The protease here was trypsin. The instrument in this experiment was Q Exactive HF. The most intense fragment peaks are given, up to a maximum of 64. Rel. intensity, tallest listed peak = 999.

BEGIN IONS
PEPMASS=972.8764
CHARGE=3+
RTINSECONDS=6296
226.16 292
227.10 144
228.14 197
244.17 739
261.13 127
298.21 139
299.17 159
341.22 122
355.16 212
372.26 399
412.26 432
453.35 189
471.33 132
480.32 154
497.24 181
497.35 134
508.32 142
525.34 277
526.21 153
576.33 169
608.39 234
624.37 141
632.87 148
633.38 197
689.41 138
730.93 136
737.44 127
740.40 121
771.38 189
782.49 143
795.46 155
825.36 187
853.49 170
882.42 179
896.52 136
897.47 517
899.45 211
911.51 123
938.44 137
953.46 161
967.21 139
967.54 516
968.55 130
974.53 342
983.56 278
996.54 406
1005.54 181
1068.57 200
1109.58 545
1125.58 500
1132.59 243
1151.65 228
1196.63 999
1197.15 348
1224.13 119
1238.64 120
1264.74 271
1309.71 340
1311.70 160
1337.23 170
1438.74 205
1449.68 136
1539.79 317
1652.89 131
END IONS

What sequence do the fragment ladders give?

For precursor m/z 972.8764 and charge 3+: neutral mass 2915.607 Da.

Beginning at water plus a proton (19.018), read the y ions from the C-terminus:
y2 244.17: +225.15 = tentatively K + P, order unknown
y3 372.26: +128.09 = K
y4 471.33: +99.07 = V
y5 608.39: +137.06 = H
y6 737.44: +129.05 = E
y7 897.47: +160.03 = C(+57.02)
y8 996.54: +99.07 = V
y9 1125.58: +129.04 = E
y10 1196.63: +71.05 = A
y11 1309.71: +113.08 = L/I
y12 1438.74: +129.03 = E
y13 1539.79: +101.05 = T
y14 1652.89: +113.10 = L/I
Subtract the last y ion from the whole peptide (MH+): 1263.72 = a stretch of undetermined residues

b ladder, starting at 1.007 for a proton, read from the N-terminus:
b(n) 298.21: +297.20 = a stretch of undetermined residues
b(n) 412.26: +114.05 = N
b(n) 525.34: +113.08 = L/I
b(n) 782.49: +257.15 = tentatively E + K, or R + T, order unknown
b(n) 896.52: +114.03 = N
b(n) 983.56: +87.04 = S
b(n) 1151.65: +168.09 = tentatively A + P, order unknown
b(n) 1264.74: +113.09 = L/I

Putting the steps together: [297.20]NL[257.15]NS[168.09]LLTELAEVC[+57.0215]EHVK[225.15]. This is not a full sequence. Mass does not tell L from I, so L stands for either.

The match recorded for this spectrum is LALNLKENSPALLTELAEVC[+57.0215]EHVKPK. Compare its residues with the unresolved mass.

The gap of 297.20 is LAL, calculated 297.205.
The gap of 257.15 is KE, calculated 257.138.
The gap of 168.09 is PA, calculated 168.090.
The gap of 225.15 is PK, calculated 225.148.
The peptide's calculated mass is 2915.579 Da.

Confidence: 99%
Peaks accounted for: 1196.63 is y10; 244.17 is y2; 897.47 is y7; 967.54 is y17++; 1125.58 is y9; 412.26 is b4; 996.54 is y8; 372.26 is y3; 1309.71 is y11; 1539.79 is y13; 226.16 is y2-H2O; 983.56 is b9; 525.34 is b5; 1264.74 is b12; 1132.59 is y20++; 608.39 is y5; 1151.65 is b11; 1438.74 is y12; 633.38 is b12++ isotope; 228.14 is internal LN; 1337.23 is b24++; 576.33 is b11++; 299.17 is internal ALN; 795.46 is b15-H2O++; 526.21 is internal VC[+57.0215]EH; 632.87 is b12++; 782.49 is b7; 508.32 is b5-NH3; 624.37 is b12-NH3++; 298.21 is b3; 967.21 is parent-NH3+++; 689.41 is b13++; 896.52 is b8; 730.93 is b14-H2O++; 497.35 is a5; 471.33 is y4; 1652.89 is y14; 737.44 is y6; 911.51 is y24+++; 341.22 is internal LNL